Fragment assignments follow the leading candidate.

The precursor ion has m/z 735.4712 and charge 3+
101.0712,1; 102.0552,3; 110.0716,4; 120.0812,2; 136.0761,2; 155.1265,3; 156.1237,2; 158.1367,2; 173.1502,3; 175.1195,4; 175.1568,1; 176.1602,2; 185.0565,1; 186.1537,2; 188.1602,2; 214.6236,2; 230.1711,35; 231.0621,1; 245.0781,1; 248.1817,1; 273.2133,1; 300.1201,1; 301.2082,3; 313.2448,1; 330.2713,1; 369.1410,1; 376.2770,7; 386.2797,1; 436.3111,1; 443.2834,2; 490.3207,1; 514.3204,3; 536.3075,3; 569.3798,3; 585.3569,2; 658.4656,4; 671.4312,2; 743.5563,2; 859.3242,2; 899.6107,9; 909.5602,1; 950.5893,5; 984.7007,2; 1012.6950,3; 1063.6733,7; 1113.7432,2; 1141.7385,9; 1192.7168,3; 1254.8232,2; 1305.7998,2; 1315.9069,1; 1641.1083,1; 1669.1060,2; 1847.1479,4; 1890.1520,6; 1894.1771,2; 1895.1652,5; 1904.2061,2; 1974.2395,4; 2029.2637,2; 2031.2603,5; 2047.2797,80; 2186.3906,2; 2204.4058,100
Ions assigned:
ion	m/z
y1	376.2770
y2	536.3075
y4	950.5893
y5	1063.6733
y6	1192.7168
y7	1305.7998
y10	1904.2061
b1	301.2082
b2	658.4656
b3 2+	386.2797
b4	899.6107
b5	1012.6950
b6	1141.7385
b7	1254.8232
b9	1669.1060
a1	273.2133
a3	743.5563
a5	984.7007
a6	1113.7432
a9	1641.1083
precursor	2204.4058
imm Q	101.0712
imm E	102.0552
cleaved tag	230.1711
Best match: [+229.1629]-AK[+229.1629]LQIELGK[+229.1629]C[+57.0215]K[+229.1629]
Est. probability: 99%
Formula: C88[13C]16H182N20[15N]4O24S; Calculated monoisotopic mass: 2203.3898 Da; Mass error: +0.9 ppm; Intensity explained: 56%; Bonds covered: 9 of 10; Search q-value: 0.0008; Residues the ladder does not order: G8-K9

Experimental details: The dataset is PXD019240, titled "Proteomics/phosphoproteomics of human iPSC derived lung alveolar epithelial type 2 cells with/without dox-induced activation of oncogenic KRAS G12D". This sample is of Homo sapiens origin. The sample: strain: iPSC line with NKX2-1 GFP and SFTPC tdTomato reporters; material: iPSC-derived alveolar epithelial type 2 cells; genotype: doxycycline-inducible KRAS G12D in AAVS1; extract: whole proteome; tmt mix: doxycycline vs vehicle. Enzyme used for proteolysis: trypsin. The experiment used Q Exactive HF-X as its mass spectrometer. Note that fragments of known charge are reported as if singly charged.